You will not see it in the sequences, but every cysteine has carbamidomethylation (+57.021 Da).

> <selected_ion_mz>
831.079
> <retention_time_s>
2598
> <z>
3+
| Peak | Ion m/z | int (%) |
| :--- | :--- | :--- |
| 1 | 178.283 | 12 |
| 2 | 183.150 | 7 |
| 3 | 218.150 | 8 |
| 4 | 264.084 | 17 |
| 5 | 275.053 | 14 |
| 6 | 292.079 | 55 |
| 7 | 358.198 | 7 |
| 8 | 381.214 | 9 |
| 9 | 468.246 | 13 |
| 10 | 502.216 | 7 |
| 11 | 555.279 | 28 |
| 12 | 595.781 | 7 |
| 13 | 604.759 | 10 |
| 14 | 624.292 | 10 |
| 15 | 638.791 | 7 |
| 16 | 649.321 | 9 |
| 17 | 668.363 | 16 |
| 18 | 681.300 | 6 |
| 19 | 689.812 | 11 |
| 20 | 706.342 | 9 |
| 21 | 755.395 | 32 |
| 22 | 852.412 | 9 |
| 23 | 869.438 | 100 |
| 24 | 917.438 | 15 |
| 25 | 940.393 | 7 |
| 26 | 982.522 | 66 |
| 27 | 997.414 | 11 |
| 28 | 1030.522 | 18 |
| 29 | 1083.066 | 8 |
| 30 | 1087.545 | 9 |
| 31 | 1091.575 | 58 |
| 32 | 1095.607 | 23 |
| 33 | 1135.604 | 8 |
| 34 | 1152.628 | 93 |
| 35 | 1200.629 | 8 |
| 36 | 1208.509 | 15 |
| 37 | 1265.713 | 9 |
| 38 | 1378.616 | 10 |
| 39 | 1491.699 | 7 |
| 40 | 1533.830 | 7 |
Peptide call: MCPIETPEGPNIGLINSLSSYAK
How sure: 99%
Modifications: only the fixed ones; Formula: C108H175N27O36S2; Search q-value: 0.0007; Observed mass: 2490.215 Da; Order not fixed by the main ion series: M1-C2, P3-I4, E5-E8, G9-N11, A22-K23
Annotation:
218.150,y2
264.084,a2
292.079,b2
381.214,y3
468.246,y4
502.216,b4
555.279,y5
668.363,y6
755.395,y7
852.412,y8-NH3
869.438,y8
940.393,b8-H2O
982.522,y9
997.414,b9-H2O
1091.575,y21-H2O 2+
1095.607,y10
1135.604,y11-NH3
1152.628,y11
1208.509,b11-H2O
1265.713,y12
1378.616,b13-H2O
1491.699,b14-H2O
1533.830,y15

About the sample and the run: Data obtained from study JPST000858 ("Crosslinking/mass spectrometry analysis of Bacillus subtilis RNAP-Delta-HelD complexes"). Crosslinking mass spectrometry was used to probe how binding of the delta subunit and HelD reshapes Bacillus subtilis RNA polymerase. RNAP purified from a helD/rpoE deletion strain was assembled alone, with delta, with HelD, or with both. Each complex was crosslinked with sulfo-SDA and analysed unfractionated and as size-exclusion fractions enriched for crosslinked peptides. Conditions of this sample: organism: Bacillus subtilis; material: purified RNA polymerase complex; genotype: RNAP from helD and rpoE (delta) deletion strain; treatment: HelD added; extract: SEC-enriched crosslinked peptides; fraction: SEC fraction 6. Digestion protease: trypsin. Recorded on Orbitrap Fusion Lumos.